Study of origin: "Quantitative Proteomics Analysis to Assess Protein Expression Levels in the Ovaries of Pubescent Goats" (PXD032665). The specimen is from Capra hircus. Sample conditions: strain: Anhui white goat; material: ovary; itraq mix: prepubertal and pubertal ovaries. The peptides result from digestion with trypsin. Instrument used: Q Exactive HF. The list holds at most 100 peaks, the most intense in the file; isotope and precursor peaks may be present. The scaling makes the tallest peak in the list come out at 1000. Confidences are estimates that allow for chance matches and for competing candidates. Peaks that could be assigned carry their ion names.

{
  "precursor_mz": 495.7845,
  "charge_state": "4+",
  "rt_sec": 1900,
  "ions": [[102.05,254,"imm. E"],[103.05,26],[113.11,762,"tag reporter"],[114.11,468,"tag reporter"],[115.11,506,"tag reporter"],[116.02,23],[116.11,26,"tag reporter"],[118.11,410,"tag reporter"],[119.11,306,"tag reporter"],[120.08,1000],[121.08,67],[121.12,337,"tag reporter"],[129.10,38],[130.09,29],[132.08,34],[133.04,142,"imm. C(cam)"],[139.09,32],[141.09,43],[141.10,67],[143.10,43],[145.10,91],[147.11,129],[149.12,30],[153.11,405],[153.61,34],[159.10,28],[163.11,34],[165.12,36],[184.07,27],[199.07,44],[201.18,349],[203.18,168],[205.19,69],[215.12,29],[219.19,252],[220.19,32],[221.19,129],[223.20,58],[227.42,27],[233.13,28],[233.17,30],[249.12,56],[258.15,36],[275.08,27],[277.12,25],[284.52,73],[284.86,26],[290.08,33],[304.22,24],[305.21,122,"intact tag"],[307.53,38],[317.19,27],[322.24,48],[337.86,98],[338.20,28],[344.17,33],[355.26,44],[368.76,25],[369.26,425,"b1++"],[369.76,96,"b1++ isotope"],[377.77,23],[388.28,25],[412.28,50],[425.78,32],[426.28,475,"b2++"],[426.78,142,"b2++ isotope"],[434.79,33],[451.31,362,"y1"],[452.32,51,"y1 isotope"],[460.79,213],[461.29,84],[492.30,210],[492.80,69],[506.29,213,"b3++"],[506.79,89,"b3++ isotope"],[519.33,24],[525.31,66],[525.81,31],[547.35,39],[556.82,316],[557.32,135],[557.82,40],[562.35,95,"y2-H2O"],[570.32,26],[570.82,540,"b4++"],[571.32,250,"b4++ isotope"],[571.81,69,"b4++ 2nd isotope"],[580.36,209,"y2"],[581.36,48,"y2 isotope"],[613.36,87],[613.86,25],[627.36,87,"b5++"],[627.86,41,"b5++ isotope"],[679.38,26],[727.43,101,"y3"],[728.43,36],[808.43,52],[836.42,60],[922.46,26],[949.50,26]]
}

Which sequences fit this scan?
[+304.2054]-K[+304.2054]NC[+57.0215]ELFEK[+304.2054]
Reliability: very high

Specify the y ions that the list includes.
y1, y2 and y3.

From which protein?
Albumin (B3VHM9), residues 389 to 396; the same sequence is also encoded elsewhere (other genes: 1).

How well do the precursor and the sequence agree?
A theoretical m/z of 495.7892 puts the error at -9.5 ppm.